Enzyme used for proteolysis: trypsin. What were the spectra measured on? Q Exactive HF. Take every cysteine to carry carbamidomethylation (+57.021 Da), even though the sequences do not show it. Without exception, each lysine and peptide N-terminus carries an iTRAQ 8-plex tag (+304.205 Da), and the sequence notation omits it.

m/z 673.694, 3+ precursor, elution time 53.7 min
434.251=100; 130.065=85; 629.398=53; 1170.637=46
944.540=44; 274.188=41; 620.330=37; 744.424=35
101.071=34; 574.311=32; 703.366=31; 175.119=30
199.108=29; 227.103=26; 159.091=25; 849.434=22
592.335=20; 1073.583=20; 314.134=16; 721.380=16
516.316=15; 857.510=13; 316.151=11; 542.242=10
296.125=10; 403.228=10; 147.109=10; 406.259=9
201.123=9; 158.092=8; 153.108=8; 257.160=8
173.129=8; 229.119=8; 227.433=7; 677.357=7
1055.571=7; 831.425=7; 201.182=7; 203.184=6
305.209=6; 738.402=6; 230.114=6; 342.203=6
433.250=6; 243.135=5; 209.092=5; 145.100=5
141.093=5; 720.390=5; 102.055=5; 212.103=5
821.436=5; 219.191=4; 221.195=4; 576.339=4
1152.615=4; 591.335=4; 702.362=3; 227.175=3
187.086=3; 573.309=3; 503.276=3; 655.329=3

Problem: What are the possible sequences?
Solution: EWTQPESLDLLEVR [99%]

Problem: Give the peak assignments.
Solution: b1 434.251 | y5 629.398 | y10 1170.637 | y8 944.540 | y2 274.188 | b2 620.330 | y6 744.424 | imm. Q 101.071 | b3-H2O 703.366 | y1 175.119 | int PE-CO 199.108 | int PE 227.103 | imm. W 159.091 | b4 849.434 | a2 592.335 | y9 1073.583 | int PES 314.134 | b3 721.380 | y4 516.316 | y7 857.510 | int SLD 316.151 | int PESLD 542.242 | int PES-H2O 296.125 | y3 403.228 | a1 406.259 | int SL 201.123 | y1-NH3 158.092 | y2-NH3 257.160 | int SL-CO 173.129 | int LD 229.119 | y9-H2O 1055.571 | b4-H2O 831.425 | int TQ 230.114 | int LDL 342.203 | int LE 243.135 | int PE-H2O 209.092 | imm. E 102.055 | int TQ-H2O 212.103 | y10-H2O 1152.615 | int LL 227.175 | int PESLDL 655.329

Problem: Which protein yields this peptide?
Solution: Serpin family B member 1 (SERPINB1, A0A452F548), residues 269 to 282 (shared; other genes: 1).

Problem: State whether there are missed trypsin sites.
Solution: It has none.

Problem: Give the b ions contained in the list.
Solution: b1, b2, b3 and b4.

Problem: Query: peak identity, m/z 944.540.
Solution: Assignment for m/z 944.540: y8, i.e. the last 8 residues (SLDLLEVR), charge 1+.